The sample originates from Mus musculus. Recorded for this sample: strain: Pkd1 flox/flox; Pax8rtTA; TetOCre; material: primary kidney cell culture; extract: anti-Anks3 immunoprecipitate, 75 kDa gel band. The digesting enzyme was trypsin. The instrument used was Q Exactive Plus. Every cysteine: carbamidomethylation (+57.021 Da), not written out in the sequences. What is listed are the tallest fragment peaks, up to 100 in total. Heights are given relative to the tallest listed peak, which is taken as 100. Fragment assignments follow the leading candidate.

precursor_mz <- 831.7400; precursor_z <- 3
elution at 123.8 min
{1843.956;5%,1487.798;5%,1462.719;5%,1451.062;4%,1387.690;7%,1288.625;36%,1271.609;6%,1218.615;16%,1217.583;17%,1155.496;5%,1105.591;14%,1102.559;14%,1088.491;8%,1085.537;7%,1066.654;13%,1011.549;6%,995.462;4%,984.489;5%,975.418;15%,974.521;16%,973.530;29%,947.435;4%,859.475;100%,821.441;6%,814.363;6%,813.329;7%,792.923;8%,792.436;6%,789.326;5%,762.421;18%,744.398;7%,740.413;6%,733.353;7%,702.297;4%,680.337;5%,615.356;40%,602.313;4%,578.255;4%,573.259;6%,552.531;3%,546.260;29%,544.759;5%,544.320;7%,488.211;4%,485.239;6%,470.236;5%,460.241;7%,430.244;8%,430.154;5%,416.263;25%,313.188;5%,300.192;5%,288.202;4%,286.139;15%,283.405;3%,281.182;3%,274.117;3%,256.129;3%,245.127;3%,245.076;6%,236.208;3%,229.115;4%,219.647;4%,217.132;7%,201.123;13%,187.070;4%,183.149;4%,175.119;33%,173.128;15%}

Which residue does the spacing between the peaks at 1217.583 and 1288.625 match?
Peak-to-peak difference 71.042; matches alanine (A), residue mass 71.037.

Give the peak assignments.
m/z 175.12: y(1) +R
m/z 288.20: y(2) +L
m/z 416.26: y(4) +GA
m/z 544.32: y(5) +Q
m/z 615.36: y(6) +A
m/z 762.42: y(7) +F
m/z 859.48: y(8) +P
m/z 430.24: y(8)^2
m/z 973.53: y(9) +N
m/z 1102.56: y(10) +E
m/z 1217.58: y(11) +D
m/z 1288.63: y(12) +A
m/z 1387.69: y(13) +V
m/z 573.26: b(7)
m/z 1085.54: y(10)-NH3
m/z 1271.61: y(12)-NH3
m/z 702.30: b(8)-H2O
m/z 789.33: b(9)-H2O
m/z 975.42: b(11)-H2O
m/z 1088.49: b(12)-H2O
m/z 173.13: int SL-CO
m/z 187.07: int AD
m/z 201.12: int SL
m/z 217.13: int PF-CO
m/z 245.08: int DE
m/z 245.13: int PF
m/z 286.14: int VAD
m/z 300.19: int VSL
m/z 430.15: int ADEN
m/z 488.21: int ENPF

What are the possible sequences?
VSNGAGSM[Oxidation]SVSLVADENPFAQGALR (prob. 0.99)

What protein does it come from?
Gelsolin (Gsn, P13020), residues 301 to 325.